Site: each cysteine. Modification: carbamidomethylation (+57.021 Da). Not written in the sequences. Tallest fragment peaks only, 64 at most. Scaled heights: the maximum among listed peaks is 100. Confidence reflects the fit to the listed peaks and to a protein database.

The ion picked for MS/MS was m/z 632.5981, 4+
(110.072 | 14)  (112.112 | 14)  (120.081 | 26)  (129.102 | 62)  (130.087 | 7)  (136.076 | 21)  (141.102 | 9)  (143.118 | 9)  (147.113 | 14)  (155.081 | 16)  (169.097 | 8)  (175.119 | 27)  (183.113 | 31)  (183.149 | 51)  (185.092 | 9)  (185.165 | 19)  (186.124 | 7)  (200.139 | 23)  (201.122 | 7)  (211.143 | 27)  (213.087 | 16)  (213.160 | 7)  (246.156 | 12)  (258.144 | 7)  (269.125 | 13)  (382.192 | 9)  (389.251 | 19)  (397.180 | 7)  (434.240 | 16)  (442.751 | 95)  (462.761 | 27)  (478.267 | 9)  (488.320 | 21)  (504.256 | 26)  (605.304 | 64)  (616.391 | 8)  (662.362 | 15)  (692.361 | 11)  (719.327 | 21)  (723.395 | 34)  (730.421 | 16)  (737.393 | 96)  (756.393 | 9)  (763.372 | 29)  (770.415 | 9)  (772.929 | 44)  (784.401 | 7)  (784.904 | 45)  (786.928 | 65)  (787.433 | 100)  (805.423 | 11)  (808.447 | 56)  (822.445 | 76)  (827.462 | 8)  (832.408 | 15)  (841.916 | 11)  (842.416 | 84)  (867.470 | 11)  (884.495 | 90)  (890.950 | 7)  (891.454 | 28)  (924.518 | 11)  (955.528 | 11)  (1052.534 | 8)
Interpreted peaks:
b14++ isotope: 787.43
b13++: 737.39
y8++: 442.75
y8: 884.50
b15++: 822.45
b14++: 786.93
int PL-CO: 183.15
int VT-H2O: 183.11
y1: 175.12
int PL: 211.14
Imm-F: 120.08
y4: 488.32
int LV-CO: 185.17
y3: 389.25
y6: 730.42
int PG: 155.08
y8-NH3++: 434.24
int PGN: 269.13
y9: 955.53
y8-NH3: 867.47
y9++: 478.27
y7-NH3: 770.42
int PA-CO: 141.10
a2: 143.12
int PA: 169.10
y3-H2O++: 186.12
int PGNQ: 397.18
int LV: 213.16
int VT: 201.12
Suggested sequence: LGRFCGTFRPAPLVAPGNQVTLR - probable, 90%
Monoisotopic mass: 2526.3642 Da
Cleavages seen: 7 of 22
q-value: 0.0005
Precursor neutral mass: 2526.363 Da
Residues whose order the peaks leave open: L1-L13, P16-G17, N18-Q19, T21-L22

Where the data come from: Sample origin: Homo sapiens. Experimental condition: strain: LN308 glioblastoma cell line; material: conditioned medium (secretome); medium: serum-free DMEM; extract: ethanol-precipitated proteins, tryptic digest. Protease: trypsin. How were the spectra acquired? On Q Exactive, using HCD.